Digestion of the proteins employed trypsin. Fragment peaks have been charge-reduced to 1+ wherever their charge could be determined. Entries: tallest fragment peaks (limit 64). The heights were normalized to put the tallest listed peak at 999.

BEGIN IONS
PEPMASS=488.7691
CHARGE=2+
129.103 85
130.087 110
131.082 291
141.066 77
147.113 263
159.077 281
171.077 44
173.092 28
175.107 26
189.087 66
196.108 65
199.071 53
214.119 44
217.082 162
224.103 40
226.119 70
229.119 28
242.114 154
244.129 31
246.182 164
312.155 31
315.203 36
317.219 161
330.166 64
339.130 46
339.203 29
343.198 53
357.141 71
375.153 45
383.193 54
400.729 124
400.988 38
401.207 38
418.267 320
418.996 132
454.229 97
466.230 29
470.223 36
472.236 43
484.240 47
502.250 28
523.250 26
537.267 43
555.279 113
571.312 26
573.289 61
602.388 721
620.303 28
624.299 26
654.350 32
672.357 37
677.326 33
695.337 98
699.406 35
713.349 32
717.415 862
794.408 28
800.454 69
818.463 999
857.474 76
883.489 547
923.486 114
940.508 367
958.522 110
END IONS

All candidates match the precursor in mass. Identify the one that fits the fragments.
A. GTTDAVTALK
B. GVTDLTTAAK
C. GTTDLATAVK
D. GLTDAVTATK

Answer: C
Count of matched b and y ions: 6 for A, 1 for B, 9 for C and 1 for D.

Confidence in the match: 0.99
Fragment ions: 818.463 y8, 717.415 y7, 602.388 y6, 418.267 y4, 131.082 a2, 159.077 b2, 147.113 y1, 246.182 y2, 217.082 internal-TD, 317.219 y3, 242.114 b3-H2O, 400.729 y8-H2O(2+), 130.087 y1-NH3, 129.103 y1-H2O, 141.066 b2-H2O, 357.141 b4-H2O, 226.119 internal-ATA-H2O, 800.454 y8-H2O, 189.087 internal-TD-CO, 330.166 internal-TDL, 343.198 internal-ATAV, 199.071 internal-TD-H2O, 375.153 b4, 470.223 b5-H2O, 699.406 y7-H2O, 713.349 b8-H2O, 312.155 internal-TDL-H2O, 244.129 internal-ATA, 173.092 internal-AT, 229.119 internal-DL